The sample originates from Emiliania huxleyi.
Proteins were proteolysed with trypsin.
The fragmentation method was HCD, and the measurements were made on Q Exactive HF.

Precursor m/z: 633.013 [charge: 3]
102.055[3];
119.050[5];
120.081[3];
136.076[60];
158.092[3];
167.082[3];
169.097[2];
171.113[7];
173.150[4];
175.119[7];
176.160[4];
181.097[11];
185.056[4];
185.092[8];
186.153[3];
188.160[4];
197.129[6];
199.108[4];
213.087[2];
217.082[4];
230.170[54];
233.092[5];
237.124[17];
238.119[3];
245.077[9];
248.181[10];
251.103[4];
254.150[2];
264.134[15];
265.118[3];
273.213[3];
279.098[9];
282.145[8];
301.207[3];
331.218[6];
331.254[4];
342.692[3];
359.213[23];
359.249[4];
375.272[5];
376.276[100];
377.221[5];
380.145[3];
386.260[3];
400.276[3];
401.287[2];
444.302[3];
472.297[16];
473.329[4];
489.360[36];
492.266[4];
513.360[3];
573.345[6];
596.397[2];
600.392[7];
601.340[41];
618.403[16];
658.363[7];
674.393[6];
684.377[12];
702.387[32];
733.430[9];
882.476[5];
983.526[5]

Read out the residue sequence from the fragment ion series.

The precursor has m/z 633.013 and charge 3+, which gives a neutral mass of 1896.017 Da.

The y series is read from the C-terminus and starts from water plus a proton (19.018):
y1 376.276: +357.258 = K(+229.16)
y2 489.360: +113.084 = L/I
y3 618.403: +129.043 = E
y4 733.430: +115.027 = D
Remaining mass between the last y ion and MH+: 1163.59 = a gap (residues unknown)

b ladder, starting at 1.007 for a proton, read from the N-terminus:
b1 359.213: +358.206 = E with the terminal +229.16
b2 472.297: +113.084 = L/I
b3 601.340: +129.043 = E
b4 702.387: +101.047 = T

Between the cleavages of b 702.387 and y 733.430, by the precursor mass: 462.21 = a gap (residues unknown)

Together the steps give [TMT6plex]-ELET[462.21 Da]DELK[TMT6plex], with each open stretch written as its mass. Read L as L or I.

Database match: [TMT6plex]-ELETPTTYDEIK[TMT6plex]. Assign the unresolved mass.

462.21: PTTY, 462.211 by calculation
The whole peptide comes to 1896.013 Da, against 1896.017 measured.

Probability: 99%
Ion assignments: 376.276 (y(1) +K[TMT6plex]), 489.360 (y(2) +I), 618.403 (y(3) +E), 733.430 (y(4) +D), 359.213 (b(1) +[TMT6plex]-E), 472.297 (b(2) +L), 601.340 (b(3) +E), 702.387 (b(4) +T), 359.249 (y(1)-NH3), 600.392 (y(3)-H2O), 684.377 (b(4)-H2O), 882.476 (b(6)-H2O), 983.526 (b(7)-H2O), 331.218 (a(1)), 444.302 (a(2)), 573.345 (a(3)), 674.393 (a(4)), 171.113 (internal TP-CO), 181.097 (internal TP-H2O), 199.108 (internal TP), 217.082 (internal DE-CO), 237.124 (internal TY-CO), 245.077 (internal DE), 251.103 (internal YD-CO), 265.118 (internal TY), 279.098 (internal YD), 380.145 (internal TYD), 102.055 (imm(E)), 136.076 (imm(Y)), 230.170 (whole tag)